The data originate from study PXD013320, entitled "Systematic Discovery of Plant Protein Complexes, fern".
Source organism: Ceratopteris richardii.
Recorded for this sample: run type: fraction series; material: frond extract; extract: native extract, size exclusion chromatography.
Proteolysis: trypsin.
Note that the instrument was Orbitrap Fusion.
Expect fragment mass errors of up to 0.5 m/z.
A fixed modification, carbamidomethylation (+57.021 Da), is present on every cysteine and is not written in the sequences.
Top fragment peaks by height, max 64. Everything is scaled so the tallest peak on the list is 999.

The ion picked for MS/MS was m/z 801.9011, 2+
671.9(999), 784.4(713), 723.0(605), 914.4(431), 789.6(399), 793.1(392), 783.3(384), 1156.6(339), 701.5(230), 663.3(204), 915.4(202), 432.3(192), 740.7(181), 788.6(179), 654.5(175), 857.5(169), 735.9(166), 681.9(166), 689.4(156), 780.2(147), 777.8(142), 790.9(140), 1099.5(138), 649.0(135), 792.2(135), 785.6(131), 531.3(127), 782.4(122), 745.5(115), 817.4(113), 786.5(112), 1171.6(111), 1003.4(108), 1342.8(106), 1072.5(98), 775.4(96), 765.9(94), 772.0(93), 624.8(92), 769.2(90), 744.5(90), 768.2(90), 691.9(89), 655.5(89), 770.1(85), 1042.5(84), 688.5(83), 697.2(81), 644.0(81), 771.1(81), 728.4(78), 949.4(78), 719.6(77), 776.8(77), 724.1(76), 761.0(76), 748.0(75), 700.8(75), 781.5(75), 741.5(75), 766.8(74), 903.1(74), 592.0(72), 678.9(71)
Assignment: IFWGGQGPNDVGLSR
Confidence: 0.99
Not ruled out: none found
PTMs: none | Formula: C72H107N21O21 | Calculated monoisotopic mass: 1601.7950 Da | Intensity explained: 35% | Cleavages seen: 9 of 14 | Taxon: Ceratopteris richardii | Measured neutral mass: 1601.788 Da | Stretches of unproven order: P8-D10, G12-R15
Assigned peaks: y4 at 432.3; y5 at 531.3; y13^2 at 671.9; b6 at 689.4; b7-H2O at 728.4; y14^2 at 745.5; precursor-H2O^2 at 793.1; y8 at 857.5; y9 at 914.4; y9+i at 915.4; y10 at 1042.5; b10 at 1072.5; y11 at 1099.5; y12 at 1156.6; b11 at 1171.6; y13 at 1342.8